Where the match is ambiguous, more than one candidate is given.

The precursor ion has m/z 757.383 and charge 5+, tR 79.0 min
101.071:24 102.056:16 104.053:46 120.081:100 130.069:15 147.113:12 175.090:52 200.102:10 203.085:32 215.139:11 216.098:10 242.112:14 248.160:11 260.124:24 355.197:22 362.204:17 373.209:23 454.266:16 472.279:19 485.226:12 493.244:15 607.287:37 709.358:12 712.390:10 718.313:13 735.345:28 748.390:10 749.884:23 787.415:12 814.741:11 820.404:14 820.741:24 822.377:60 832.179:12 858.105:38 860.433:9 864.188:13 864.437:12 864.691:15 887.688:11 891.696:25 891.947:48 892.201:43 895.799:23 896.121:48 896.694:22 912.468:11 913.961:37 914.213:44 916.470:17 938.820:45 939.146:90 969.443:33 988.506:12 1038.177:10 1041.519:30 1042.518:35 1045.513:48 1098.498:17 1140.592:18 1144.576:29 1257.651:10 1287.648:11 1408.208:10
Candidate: MAQEVLTHLKEHPDAWTRVDTILEFSQNMNTK (prob. 90%)
Chemical formula: C165H260N46O52S2 | Matched intensity: 48% | Bonds covered: 14 of 31 | Measured neutral mass: 3781.879 Da | Stretches of unproven order: M1-A2, Q3-H12, P13-R18, D20-I22
Fragment assignments:
mz,ion
101.07,Imm-Q
102.06,Imm-E
104.05,Imm-M
120.08,Imm-F
147.11,y1
175.09,a2
203.09,b2
248.16,y2
362.20,y3
485.23,y8²⁺
493.24,y4
607.29,y5
709.36,b12²⁺
718.31,y6-NH3
735.35,y6
748.39,b19³⁺
820.40,y14²⁺
822.38,y7
858.11,b22³⁺
895.80,b23³⁺
938.82,b24³⁺
939.15,b24³⁺ iso1
969.44,y8
1098.50,y9

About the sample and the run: The sample originates from Homo sapiens. Sample conditions: extract: whole proteome; method: triplex SILAC (light/medium/heavy), basic reversed-phase fractionation, Q Exactive; silac mix: light DMSO, medium lenalidomide 1 uM, heavy lenalidomide 10 uM; fraction: 03. Proteins were proteolysed with trypsin. Fragmentation was done with HCD.